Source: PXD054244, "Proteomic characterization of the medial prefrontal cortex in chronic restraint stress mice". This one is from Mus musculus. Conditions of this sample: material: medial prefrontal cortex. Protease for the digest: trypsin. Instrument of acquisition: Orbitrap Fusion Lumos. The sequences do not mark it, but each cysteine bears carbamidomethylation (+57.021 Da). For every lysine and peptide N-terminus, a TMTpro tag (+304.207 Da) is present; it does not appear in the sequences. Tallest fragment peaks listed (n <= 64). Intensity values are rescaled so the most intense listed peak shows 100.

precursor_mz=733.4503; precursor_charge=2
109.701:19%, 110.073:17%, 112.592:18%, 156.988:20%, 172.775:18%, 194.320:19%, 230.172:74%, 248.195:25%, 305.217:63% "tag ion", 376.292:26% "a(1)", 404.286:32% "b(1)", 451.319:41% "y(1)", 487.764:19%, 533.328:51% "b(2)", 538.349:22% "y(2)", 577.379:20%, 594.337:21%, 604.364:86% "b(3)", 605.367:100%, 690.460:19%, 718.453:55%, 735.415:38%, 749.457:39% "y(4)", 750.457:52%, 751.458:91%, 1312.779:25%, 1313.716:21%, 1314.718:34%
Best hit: VEAIPNSK (99%)
Modified residues: only the fixed ones | Formula: C53[13C]14H114N12[15N]4O19 | Calculated monoisotopic mass: 1464.8797 Da | Mass error: +4.3 ppm | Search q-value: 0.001 | Precursor neutral mass: 1464.886 Da